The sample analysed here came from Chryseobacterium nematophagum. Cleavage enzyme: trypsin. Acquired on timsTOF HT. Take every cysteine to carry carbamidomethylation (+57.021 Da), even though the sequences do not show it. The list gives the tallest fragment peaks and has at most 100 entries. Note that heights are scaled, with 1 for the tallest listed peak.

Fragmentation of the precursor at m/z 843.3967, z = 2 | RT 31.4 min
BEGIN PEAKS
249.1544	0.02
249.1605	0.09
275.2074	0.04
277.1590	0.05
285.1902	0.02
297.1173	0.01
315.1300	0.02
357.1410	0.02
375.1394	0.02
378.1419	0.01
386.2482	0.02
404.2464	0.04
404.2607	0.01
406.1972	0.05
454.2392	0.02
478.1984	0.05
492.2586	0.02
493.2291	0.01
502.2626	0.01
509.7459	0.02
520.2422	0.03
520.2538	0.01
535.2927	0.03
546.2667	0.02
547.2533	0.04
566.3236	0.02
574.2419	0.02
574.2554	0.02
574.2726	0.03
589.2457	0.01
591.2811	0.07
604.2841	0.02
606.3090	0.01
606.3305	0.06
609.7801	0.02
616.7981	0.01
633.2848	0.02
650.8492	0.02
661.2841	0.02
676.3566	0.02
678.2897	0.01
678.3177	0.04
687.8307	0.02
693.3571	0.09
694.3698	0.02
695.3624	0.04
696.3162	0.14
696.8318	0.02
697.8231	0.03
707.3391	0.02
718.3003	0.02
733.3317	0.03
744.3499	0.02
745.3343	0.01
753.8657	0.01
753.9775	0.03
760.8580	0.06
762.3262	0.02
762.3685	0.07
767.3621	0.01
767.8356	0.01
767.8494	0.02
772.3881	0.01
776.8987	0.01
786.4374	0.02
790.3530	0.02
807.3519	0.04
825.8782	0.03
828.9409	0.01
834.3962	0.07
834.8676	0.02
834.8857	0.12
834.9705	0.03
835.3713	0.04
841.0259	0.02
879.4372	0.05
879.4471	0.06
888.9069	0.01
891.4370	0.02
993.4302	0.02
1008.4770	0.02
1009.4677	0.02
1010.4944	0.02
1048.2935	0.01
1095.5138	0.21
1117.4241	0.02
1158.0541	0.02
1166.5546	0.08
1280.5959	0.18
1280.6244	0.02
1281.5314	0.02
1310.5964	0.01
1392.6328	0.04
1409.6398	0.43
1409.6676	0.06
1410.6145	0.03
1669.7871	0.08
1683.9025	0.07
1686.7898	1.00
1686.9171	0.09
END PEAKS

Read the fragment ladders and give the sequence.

For precursor m/z 843.3967 and charge 2+: neutral mass 1684.779 Da.

We read the y series from the C-terminus, starting from water plus a proton (19.018):
y2 275.2074: +256.1896 = a mass that would fit K + K
y3 404.2464: +129.0390 = E
y4 535.2927: +131.0463 = M
y5 606.3305: +71.0378 = A
y6 693.3571: +87.0266 = S
y7 879.4372: +186.0801 = W
y8 1008.4770: +129.0398 = E
y9 1095.5138: +87.0368 = S
y10 1166.5546: +71.0408 = A
y11 1280.5959: +114.0413 = N
y12 1409.6398: +129.0439 = E
Step from the last y ion to MH+: 276.15 = a gap that could be L/I + Y

b ladder as read from the N-terminus, with a proton (1.007) as the base:
b2 277.1590: +276.1517 = a gap that could be L/I + Y
b3 406.1972: +129.0382 = E
b4 520.2422: +114.0450 = N
b5 591.2811: +71.0389 = A
b6 678.3177: +87.0366 = S
b7 807.3519: +129.0342 = E
b8 993.4302: +186.0783 = W

Partial sequence: [276.1517 Da]ENASEWSAME[256.1896 Da].

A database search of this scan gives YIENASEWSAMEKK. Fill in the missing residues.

Gap 276.1517 -> YI (276.147)
Gap 256.1896 -> KK (256.190)
The peptide's calculated mass is 1684.777 Da.

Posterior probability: 99%
Fragment annotation:
| m/z | ion |
|---|---|
| 275.2074 | y2 |
| 404.2464 | y3 |
| 535.2927 | y4 |
| 606.3305 | y5 |
| 693.3571 | y6 |
| 879.4372 | y7 |
| 1008.4770 | y8 |
| 1095.5138 | y9 |
| 1166.5546 | y10 |
| 1280.5959 | y11 |
| 1409.6398 | y12 |
| 277.1590 | b2 |
| 406.1972 | b3 |
| 520.2422 | b4 |
| 591.2811 | b5 |
| 678.3177 | b6 |
| 807.3519 | b7 |
| 993.4302 | b8 |
| 1392.6328 | y12-NH3 |
| 696.3162 | y12-H2O^2 |
| 574.2554 | b5-NH3 |
| 661.2841 | b6-NH3 |
| 249.1605 | a2 |
| 834.3962 | precursor-H2O^2 |
| 834.8857 | precursor-NH3^2 |
| 297.1173 | internal-ENA-H2O |
| 315.1300 | internal-ENA |